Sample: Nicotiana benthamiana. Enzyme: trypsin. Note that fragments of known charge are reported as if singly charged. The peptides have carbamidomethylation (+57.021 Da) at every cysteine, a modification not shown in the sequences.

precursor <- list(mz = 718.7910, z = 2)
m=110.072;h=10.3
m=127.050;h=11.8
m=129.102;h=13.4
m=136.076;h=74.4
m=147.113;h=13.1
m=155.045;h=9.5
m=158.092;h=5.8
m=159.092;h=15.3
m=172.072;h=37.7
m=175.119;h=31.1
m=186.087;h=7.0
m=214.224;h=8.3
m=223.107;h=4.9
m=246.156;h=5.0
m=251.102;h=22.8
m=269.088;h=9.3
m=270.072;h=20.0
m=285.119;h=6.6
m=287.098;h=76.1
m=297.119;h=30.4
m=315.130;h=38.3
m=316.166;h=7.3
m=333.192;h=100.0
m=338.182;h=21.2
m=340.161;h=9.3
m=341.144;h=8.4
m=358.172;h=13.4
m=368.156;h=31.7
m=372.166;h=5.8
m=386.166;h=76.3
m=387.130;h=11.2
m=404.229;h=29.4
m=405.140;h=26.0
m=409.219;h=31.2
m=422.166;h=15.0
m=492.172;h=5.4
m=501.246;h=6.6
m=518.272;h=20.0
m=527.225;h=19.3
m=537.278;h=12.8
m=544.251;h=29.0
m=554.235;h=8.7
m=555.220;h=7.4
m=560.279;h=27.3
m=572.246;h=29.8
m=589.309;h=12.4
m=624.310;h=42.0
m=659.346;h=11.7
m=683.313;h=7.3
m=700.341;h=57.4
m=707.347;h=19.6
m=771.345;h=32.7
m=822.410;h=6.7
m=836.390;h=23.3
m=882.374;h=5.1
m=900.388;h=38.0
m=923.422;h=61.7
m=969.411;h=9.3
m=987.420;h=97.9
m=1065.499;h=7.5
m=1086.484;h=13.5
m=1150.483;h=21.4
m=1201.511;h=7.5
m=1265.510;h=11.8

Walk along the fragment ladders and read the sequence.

The precursor is at m/z 718.7910, its charge is 2+, and its neutral mass is 1435.567 Da.

y ladder, read from the C-terminal end, beginning with water plus a proton (19.018):
y1 175.119: +156.101 = R
y2 338.182: +163.063 = Y
y3 409.219: +71.037 = A
y4 537.278: +128.059 = Q
y5 624.310: +87.032 = S
y6 771.345: +147.035 = M(+15.99)
y7 900.388: +129.043 = E
y8 987.420: +87.032 = S
y9 1150.483: +163.063 = Y
y10 1265.510: +115.027 = D
Interval from the last y ion to the full peptide (MH+): 171.06 = a gap consistent with G + N

b series, N-terminal end first, starting from the mass of a proton (1.007):
b2 172.072: +171.065 = a gap consistent with G + N
b3 287.098: +115.026 = D

Putting the steps together: <gap 171.065>DYSEM(ox)SQAYR. This is not a full sequence.

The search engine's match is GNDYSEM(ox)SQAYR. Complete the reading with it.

- GN: calculated 171.064, observed 171.065
Total: 1435.567 Da calculated, 1435.567 Da from the precursor.

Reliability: very strong, 99%
Peak labels: 987.420 = y8 | 287.098 = b3 | 136.076 = immonium Y | 923.422 = y8-CH4SO | 624.310 = y5 | 900.388 = y7 | 172.072 = b2 | 771.345 = y6 | 409.219 = y3 | 175.119 = y1 | 836.390 = y7-CH4SO | 1150.483 = y9 | 338.182 = y2 | 270.072 = b3-NH3 | 707.347 = y6-CH4SO | 1086.484 = y9-CH4SO | 537.278 = y4 | 1265.510 = y10 | 155.045 = b2-NH3 | 969.411 = y8-H2O | 269.088 = b3-H2O | 1201.511 = y10-CH4SO | 158.092 = y1-NH3 | 492.172 = internal EM(ox)SQ | 882.374 = y7-H2O